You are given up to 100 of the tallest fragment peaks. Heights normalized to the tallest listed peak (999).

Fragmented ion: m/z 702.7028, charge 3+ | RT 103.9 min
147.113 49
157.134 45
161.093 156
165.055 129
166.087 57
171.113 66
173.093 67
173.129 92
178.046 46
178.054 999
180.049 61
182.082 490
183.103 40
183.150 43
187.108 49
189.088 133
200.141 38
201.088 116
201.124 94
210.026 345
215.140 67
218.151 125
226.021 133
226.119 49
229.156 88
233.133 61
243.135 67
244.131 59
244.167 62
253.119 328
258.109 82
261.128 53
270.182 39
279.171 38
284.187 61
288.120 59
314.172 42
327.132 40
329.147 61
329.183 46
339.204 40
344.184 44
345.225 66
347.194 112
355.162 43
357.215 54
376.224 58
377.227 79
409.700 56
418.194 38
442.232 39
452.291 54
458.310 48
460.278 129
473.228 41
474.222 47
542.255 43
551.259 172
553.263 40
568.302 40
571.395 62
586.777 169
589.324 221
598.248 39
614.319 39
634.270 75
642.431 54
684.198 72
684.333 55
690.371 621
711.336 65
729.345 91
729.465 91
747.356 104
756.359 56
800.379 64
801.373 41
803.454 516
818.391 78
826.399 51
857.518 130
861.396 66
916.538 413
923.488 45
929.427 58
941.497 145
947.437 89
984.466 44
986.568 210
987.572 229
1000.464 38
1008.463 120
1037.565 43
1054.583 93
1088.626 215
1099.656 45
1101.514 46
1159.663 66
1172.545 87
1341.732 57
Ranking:
1. TSSAADTLAEATALLTELEAK (99%)
Monoisotopic mass: 2105.0740 Da
Precursor mass error: +6.0 ppm
Bonds covered: 16 of 20
Measured neutral mass: 2105.087 Da
Fragment assignments: y6 at 690.371; y7 at 803.454; y8 at 916.538; y9 at 987.572; y5 at 589.324; y10 at 1088.626; a2 at 161.093; b2 at 189.088; y4 at 460.278; y2 at 218.151; y3 at 347.194; b8 at 747.356; y2-NH3 at 201.124; b8-H2O at 729.345; b10 at 947.437; b13-H2O at 1172.545; b3-H2O at 258.109; b9 at 818.391; b7 at 634.270; y11 at 1159.663; b9-H2O at 800.379; b4-H2O at 329.147; internal-ATA at 244.131; internal-ADT at 288.120; b10-H2O at 929.427; y13-H2O at 1341.732; internal-ATAL at 357.215; internal-ATA-H2O at 226.119; y1 at 147.113; b12-H2O at 1101.514; y3-H2O at 329.183; internal-LTE at 344.184; internal-LAE at 314.172; internal-TELE at 473.228; b11-H2O at 1000.464; y2-H2O at 200.141; b5 at 418.194

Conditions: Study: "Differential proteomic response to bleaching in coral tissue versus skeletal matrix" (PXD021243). Sample details: organism: Montipora capitata; material: skeletal matrix; treatment: non-bleached. Digestion of the proteins employed trypsin. The fragmentation method was HCD, and the measurements were made on Q Exactive.